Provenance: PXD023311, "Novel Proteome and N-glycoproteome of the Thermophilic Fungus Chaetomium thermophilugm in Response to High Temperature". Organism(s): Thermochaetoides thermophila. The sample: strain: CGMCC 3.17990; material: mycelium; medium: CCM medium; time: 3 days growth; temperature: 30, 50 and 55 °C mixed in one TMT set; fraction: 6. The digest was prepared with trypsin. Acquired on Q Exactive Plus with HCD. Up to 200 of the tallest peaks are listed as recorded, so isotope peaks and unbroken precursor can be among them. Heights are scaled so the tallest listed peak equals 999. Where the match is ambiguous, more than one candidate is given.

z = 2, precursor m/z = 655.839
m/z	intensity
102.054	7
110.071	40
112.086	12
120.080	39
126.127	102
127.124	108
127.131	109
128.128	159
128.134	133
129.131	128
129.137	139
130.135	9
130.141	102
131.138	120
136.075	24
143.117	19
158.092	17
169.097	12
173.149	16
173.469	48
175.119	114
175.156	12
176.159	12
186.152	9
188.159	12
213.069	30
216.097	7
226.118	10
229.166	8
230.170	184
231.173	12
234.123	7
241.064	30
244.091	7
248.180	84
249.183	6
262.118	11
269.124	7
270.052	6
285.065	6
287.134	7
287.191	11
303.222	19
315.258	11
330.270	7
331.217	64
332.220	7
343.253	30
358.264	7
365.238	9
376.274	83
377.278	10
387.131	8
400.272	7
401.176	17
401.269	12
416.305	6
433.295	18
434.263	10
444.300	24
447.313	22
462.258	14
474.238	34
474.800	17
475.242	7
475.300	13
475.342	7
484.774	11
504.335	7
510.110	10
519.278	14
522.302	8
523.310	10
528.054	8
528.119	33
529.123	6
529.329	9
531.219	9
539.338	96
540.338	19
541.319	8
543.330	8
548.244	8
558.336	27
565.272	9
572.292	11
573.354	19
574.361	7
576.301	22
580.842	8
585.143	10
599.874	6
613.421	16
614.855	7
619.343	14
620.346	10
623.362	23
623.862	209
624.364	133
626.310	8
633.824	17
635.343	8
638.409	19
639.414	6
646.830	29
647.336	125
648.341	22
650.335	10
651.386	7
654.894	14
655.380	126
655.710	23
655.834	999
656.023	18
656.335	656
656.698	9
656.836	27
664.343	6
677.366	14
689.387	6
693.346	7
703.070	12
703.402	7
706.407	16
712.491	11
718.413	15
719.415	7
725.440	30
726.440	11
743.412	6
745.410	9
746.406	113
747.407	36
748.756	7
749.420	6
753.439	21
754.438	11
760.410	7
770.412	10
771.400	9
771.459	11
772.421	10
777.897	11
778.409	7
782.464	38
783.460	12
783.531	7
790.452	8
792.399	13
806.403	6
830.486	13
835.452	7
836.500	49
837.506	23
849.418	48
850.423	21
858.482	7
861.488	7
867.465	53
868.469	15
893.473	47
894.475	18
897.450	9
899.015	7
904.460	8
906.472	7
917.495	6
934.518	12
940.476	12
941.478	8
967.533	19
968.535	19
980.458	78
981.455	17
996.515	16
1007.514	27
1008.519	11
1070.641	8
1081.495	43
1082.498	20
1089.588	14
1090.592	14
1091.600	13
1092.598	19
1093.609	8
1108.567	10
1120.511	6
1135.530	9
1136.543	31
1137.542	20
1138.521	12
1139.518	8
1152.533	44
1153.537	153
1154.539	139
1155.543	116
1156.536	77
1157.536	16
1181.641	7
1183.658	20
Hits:
  (+229.16)-TMGGAVFNER, probability 99%
Modifications: a TMT 6/10/11-plex tag on the N-terminus
Matched intensity: 56%
Bond coverage: 9 of 9
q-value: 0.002
Protein match: Fumarate reductase (CTHT_0047930, G0SAV6)
Protein positions: 470-479
Taxon: Chaetomium thermophilum
Measured neutral mass: 1309.663 Da
Residues the ladder does not order: none
Matched peaks: p(2+) 655.834 | p(2+) 13C 656.335 | cleaved tag 230.170 | reporter 128.128 | reporter 129.137 | reporter 128.134 | reporter 129.131 | b5 647.336 | reporter 131.138 | y1 175.119 | b6 746.406 | reporter 127.131 | reporter 127.124 | reporter 130.141 | reporter 126.127 | y9 980.458 | b1 331.217 | y8 849.418 | b7 893.473 | imm(F) 120.080 | b6 13C 747.407 | p-H2O(2+) 646.830 | b8 1007.514 | p(2+) 13C2 656.836 | b4 576.301 | b5 13C 648.341 | y8 13C 850.423 | a1 303.222 | b7 13C 894.475 | y3-NH3 401.176 | y1-NH3 158.092 | y9 13C 981.455 | a6 718.413 | b2 462.258 | b3 519.278 | a5 619.343 | y7 792.399 | imm(R-NH3) 112.086 | cleaved tag 13C 231.173 | b8 13C 1008.519 | a5 13C 620.346 | a2 434.263 | reporter 130.135 | y4 565.272 | y4-NH3 548.244 | imm(E) 102.054 | y2-NH3 287.134 | a6 13C 719.415 | b1 13C 332.220 | y5 664.343